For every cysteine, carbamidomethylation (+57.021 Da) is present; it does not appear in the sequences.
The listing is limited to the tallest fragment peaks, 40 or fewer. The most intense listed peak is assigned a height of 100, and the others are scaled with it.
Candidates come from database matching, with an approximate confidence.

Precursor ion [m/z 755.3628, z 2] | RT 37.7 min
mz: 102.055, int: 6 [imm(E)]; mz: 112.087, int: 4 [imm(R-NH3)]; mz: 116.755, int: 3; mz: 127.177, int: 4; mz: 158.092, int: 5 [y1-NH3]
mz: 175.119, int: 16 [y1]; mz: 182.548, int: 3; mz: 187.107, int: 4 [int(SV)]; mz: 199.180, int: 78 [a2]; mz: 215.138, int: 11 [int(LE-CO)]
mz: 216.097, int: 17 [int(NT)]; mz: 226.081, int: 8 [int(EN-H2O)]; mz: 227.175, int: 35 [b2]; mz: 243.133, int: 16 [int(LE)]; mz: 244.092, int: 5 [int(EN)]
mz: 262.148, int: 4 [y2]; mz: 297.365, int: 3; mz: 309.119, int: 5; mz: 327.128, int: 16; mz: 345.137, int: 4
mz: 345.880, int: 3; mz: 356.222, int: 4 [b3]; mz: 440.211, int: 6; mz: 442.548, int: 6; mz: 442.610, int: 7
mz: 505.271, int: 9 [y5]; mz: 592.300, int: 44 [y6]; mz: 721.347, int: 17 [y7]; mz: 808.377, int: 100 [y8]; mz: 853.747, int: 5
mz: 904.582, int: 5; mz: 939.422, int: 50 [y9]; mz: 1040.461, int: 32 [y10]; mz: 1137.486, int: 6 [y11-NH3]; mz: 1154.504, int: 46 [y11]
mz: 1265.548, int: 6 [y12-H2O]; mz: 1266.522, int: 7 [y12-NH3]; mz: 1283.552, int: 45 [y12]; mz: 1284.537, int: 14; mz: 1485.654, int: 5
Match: ILENTMSESGSVSR, confident
Monoisotopic mass: 1508.7141 Da; Mass error: -2.0 ppm; Matched intensity: 87%; Cleavages seen: 10 of 13; Protein: Nucleotidyl transferase domain-containing protein (HMPREF9195_01966, A0AA87TEI5); Location: 154-167; Observed mass: 1508.711 Da; Cleavage: one end was not made by the enzyme; Order not shown by the fragments: G10-V12

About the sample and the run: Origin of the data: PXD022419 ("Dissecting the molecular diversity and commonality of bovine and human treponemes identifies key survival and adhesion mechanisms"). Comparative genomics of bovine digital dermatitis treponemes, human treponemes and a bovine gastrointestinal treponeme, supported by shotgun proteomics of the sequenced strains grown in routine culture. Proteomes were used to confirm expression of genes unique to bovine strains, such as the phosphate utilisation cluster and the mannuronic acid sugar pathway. Recorded for this sample: material: cell pellet. The protein sample was treated with trypsin for digestion. Instrument for these spectra: Q Exactive.